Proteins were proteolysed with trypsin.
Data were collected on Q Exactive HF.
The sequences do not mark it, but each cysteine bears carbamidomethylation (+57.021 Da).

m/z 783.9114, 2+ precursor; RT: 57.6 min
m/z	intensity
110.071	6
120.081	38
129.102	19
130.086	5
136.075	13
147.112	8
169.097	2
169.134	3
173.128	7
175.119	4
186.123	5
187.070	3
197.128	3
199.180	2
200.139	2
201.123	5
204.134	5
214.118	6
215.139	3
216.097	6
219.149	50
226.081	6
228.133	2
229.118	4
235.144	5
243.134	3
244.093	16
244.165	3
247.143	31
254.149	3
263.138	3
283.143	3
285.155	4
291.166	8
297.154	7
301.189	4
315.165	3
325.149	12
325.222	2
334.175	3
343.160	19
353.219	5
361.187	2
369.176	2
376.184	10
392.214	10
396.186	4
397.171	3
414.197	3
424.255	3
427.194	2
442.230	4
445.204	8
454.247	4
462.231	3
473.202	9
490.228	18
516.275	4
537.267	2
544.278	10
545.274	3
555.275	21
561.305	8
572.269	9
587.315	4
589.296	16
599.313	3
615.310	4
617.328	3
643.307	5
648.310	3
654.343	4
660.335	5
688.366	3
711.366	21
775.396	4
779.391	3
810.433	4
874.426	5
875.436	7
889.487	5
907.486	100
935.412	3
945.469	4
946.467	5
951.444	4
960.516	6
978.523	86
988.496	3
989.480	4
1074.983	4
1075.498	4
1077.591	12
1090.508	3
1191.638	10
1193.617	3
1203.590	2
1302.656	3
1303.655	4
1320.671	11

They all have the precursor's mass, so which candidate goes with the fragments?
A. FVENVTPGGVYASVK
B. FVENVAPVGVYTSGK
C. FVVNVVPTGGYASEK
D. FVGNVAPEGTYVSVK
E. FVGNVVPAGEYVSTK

FVENVAPVGVYTSGK, listed as B.

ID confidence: firm, 99%
Assigned peaks: 147.112: y1; 204.134: y2; 291.166: y3; 392.214: y4; 555.275: y5; 654.343: y6; 711.366: y7; 810.433: y8; 907.486: y9; 454.247: y9++; 978.523: y10; 1077.591: y11; 1191.638: y12; 1320.671: y13; 247.143: b2; 376.184: b3; 490.228: b4; 589.296: b5; 660.335: b6; 129.102: y1-H2O; 130.086: y1-NH3; 186.123: y2-H2O; 537.267: y5-H2O; 960.516: y10-H2O; 587.315: y12-H2O++; 1302.656: y13-H2O; 1303.655: y13-NH3; 473.202: b4-NH3; 572.269: b5-NH3; 643.307: b6-NH3; 219.149: a2; 462.231: a4; 561.305: a5; 775.396: precursor-NH3++; 169.097: internal AP; 169.134: internal PV-CO; 197.128: internal PV; 201.123: internal VE-CO; 214.118: internal NV; 216.097: internal EN-CO; 226.081: internal EN-H2O; 229.118: internal VE; 235.144: internal VY-CO; 244.093: internal EN; 254.149: internal PVG; 263.138: internal VY; 285.155: internal NVA; 325.149: internal VEN-H2O; 343.160: internal VEN; 353.219: internal PVGV; 414.197: internal ENVA; 442.230: internal VENV; 617.328: internal PVGVYT; 120.081: imm. F; 136.075: imm. Y